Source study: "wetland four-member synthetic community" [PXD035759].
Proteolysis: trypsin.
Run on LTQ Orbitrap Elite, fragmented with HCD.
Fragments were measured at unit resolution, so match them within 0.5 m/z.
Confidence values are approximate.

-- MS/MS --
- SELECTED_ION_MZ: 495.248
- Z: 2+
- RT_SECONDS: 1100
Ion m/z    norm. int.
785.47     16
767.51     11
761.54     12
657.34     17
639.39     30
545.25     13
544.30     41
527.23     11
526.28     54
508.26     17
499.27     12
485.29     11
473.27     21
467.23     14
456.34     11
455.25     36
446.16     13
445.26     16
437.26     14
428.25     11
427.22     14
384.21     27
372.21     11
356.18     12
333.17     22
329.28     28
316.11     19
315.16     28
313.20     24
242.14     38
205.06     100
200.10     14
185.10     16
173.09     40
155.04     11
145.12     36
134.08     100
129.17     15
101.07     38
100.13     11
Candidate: ATGGSVALQAD (very strong, 99%)
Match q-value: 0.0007; Source protein: SLH domain-containing protein (Ccel_3398, B8I1Q1); Position in protein: 270-280
Ions assigned: y(1) 134.08, a(2) 145.12, b(2)-H2O 155.04, b(2) 173.09, y(2) 205.06, y(3)-H2O 315.16, y(3) 333.17, b(5)-H2O 356.18, a(6) 445.26, b(6)-H2O 455.25, b(6)-H2O iso1 456.34, b(6) 473.27, y(5)-H2O 499.27, b(7)-H2O 526.28, b(7)-H2O iso1 527.23, b(7) 544.30, b(7) iso1 545.25, b(8)-H2O 639.39, b(8) 657.34, b(9)-H2O 767.51, b(9) 785.47